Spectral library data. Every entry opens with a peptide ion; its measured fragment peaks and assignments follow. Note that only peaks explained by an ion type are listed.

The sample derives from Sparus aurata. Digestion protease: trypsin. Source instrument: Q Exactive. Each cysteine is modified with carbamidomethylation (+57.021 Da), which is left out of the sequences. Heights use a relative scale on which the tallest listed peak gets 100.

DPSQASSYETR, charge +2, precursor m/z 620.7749
[101.071, 23] <Imm-Q>
[102.055, 14] <Imm-E>
[136.076, 29] <Imm-Y>
[175.119, 26] <y1>
[185.092, 85] <a2>
[195.076, 17] <b2-H2O>
[198.087, 18] <SQ-H2O internal>
[213.087, 50] <b2>
[216.098, 23] <SQ internal>
[276.166, 46] <y2>
[282.108, 31] <b3-H2O>
[300.119, 32] <b3>
[313.151, 11] <PSQ internal>
[410.166, 17] <b4-H2O>
[428.177, 12] <b4>
[655.303, 27] <y5>
[742.335, 90] <y6>
[813.369, 100] <y7>
[924.407, 15] <y8-NH3>
[941.429, 35] <y8>
[1028.455, 30] <y9>
Assignment confidence: 99%

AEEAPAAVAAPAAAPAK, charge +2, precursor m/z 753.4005
[141.102, 18] <AP-CO internal>
[169.097, 25] <AP internal>
[173.092, 38] <a2>
[201.087, 100] <b2>
[240.134, 52] <APA internal>
[311.171, 28] <APAA internal>
[312.118, 18] <b3-H2O>
[315.202, 63] <y3>
[330.129, 46] <b3>
[339.201, 30] <PAAV internal>
[401.167, 15] <b4>
[410.238, 20] <PAAVA internal>
[481.274, 27] <PAAVAA internal>
[553.320, 15] <y13++>
[553.824, 17] <y13++ isotope>
[625.365, 59] <y7>
[696.398, 30] <y8>
[767.439, 76] <y9>
[866.507, 54] <y10>
[937.540, 32] <y11>
[1008.575, 22] <y12>
[1105.634, 67] <y13>
Assignment confidence: 99%

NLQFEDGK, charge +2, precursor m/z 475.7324
[84.045, 11] <Imm-E-H2O>
[84.081, 34] <Imm-K-NH3>
[86.097, 100] <Imm-L/I>
[87.056, 11] <a1>
[88.040, 69] <Imm-D>
[101.071, 12] <Imm-Q>
[120.081, 7] <Imm-F>
[129.102, 36] <y1-H2O>
[130.086, 12] <y1-NH3>
[147.112, 20] <y1>
[186.124, 5] <y2-H2O>
[200.139, 100] <a2>
[204.134, 36] <y2>
[228.134, 16] <b2>
[319.160, 20] <y3>
[353.162, 7] <y6-H2O++>
[356.192, 8] <b3>
[430.192, 6] <y4-H2O>
[448.203, 13] <y4>
[595.267, 11] <y5>
[706.305, 15] <y6-NH3>
Assignment confidence: 99%

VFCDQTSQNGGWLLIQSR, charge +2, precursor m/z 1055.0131
[175.119, 18] <y1>
[219.149, 23] <a2>
[247.144, 24] <b2>
[262.150, 46] <y2>
[276.065, 21] <CD internal>
[390.209, 100] <y3>
[503.292, 72] <y4>
[616.377, 70] <y5>
[729.459, 38] <y6>
[1029.581, 71] <y9>
[1143.622, 48] <y10>
[1271.685, 34] <y11>
[1358.716, 73] <y12>
[1459.766, 59] <y13>
Assignment confidence: 99%